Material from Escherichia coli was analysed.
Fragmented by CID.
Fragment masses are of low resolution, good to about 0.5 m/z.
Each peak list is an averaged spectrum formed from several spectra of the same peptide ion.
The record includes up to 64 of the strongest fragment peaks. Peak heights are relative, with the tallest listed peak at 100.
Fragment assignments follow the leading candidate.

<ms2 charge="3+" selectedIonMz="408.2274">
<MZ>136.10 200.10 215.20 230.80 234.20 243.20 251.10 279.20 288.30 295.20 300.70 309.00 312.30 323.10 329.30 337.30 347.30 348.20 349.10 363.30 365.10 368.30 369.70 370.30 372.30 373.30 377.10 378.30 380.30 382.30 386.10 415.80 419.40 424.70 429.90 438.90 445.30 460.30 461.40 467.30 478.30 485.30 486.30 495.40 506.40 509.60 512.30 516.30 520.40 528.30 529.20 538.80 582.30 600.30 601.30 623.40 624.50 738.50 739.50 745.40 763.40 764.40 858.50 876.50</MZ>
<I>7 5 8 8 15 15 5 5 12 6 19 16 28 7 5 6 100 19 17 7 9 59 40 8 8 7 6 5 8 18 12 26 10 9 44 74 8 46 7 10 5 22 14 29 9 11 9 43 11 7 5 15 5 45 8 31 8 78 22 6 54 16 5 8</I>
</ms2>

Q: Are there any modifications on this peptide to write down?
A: Negative.

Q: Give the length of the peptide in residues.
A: 11 residues in total.

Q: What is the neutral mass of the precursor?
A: Neutral mass: 1221.660 Da; formula: (m/z − 1.00728) × 3.

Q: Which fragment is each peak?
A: y2 (234.20), y3 (347.30), y4 (460.30), y4(2+) (230.80), y5 (623.40), y5(2+) (312.30), y6 (738.50), y6(2+) (369.70), y7(2+) (419.40), y9(2+) (512.30), b2 (200.10), b4 (386.10), b5 (485.30), b5(2+) (243.20), b6 (600.30), b6(2+) (300.70), b7 (763.40), b7(2+) (382.30), b8 (876.50), b8(2+) (438.90), b9(2+) (495.40), b10(2+) (538.80), y3-H2O (329.30), b4-H2O (368.30), b5-H2O (467.30), b6-H2O (582.30), b7-H2O (745.40), b8-H2O (858.50), b8-H2O(2+) (429.90), imm. Y (136.10), y4 isotope (461.40), b6 isotope (601.30), y5 isotope (624.50), y6 isotope (739.50), b7 isotope (764.40)

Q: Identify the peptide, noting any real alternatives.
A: AQSVVDYLISK, probability 99%